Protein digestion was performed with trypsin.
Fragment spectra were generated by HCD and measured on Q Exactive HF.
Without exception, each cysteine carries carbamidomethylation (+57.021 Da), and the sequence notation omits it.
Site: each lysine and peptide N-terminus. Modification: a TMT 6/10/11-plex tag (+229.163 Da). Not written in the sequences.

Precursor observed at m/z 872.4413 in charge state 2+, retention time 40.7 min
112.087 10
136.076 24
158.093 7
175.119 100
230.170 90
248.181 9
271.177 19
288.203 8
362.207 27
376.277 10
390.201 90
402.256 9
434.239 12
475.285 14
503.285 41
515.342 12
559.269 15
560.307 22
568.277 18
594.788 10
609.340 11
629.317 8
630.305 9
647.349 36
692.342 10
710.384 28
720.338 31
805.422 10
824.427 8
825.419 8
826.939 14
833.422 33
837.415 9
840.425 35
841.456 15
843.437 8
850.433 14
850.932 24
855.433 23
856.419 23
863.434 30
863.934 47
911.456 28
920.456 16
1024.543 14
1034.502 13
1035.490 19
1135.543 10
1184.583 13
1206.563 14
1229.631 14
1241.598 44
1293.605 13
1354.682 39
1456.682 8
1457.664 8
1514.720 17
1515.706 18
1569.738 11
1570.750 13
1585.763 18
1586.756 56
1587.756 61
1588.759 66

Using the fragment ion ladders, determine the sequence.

Neutral mass 1742.868 Da (precursor m/z 872.4413, 2+).

y ladder, starting at 19.018 for water plus a proton, read from the C-terminus:
y1 175.119: +156.101 = R
y2 288.203: +113.084 = L/I
y? 609.340: +321.137 = a stretch that the mass alone does not identify
y? 710.384: +101.044 = T
y? 824.427: +114.043 = N
y? 911.456: +87.029 = S
y? 1024.543: +113.087 = L/I
y? 1184.583: +160.040 = C(+57.02)
y? 1241.598: +57.015 = G
y? 1354.682: +113.084 = L/I
The gap from the last y ion to the whole peptide (MH+) is 389.19, which corresponds to C(+57.02) with the terminal +229.16

b series read N-terminus first; origin at a proton (1.007):
b1 390.201: +389.194 = C(+57.02) with the terminal +229.16
b2 503.285: +113.084 = L/I
b3 560.307: +57.022 = G
b4 720.338: +160.031 = C(+57.02)
b5 833.422: +113.084 = L/I
b6 920.456: +87.034 = S
b7 1034.502: +114.046 = N
b8 1135.543: +101.041 = T
b10 1293.605: +158.062 = a gap that fits A + S, or G + T (order open)
b11 1456.682: +163.077 = Y
From the end of the b ladder to the whole peptide (MH+, less water): 269.18 = a gap that fits L/I + R (order open)

Combined: CLGCLSNT(158.062 Da)YLR. These steps give only the mass of each gap. Each L may be isoleucine.

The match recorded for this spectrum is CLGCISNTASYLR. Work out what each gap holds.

158.062 = AS (calculated 158.069)
Peptide mass: 1742.865 Da (calculated).

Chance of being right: 99%
Fragment assignments:
ion	m/z
imm(R-NH3)	112.09
imm(Y)	136.08
y1-NH3	158.09
y1	175.12
tag ion	230.17
y2-NH3	271.18
y2	288.20
a1	362.21
b1	390.20
y3-NH3	434.24
a2	475.29
b2	503.29
b3	560.31
y5	609.34
a4	692.34
y6	710.38
b4	720.34
a5	805.42
y7	824.43
b5	833.42
precursor-H2O++	863.43
precursor-NH3++	863.93
y8	911.46
b6	920.46
y9	1024.54
b7	1034.50
b8	1135.54
y10	1184.58
y11	1241.60
b10	1293.61
y12	1354.68
b11	1456.68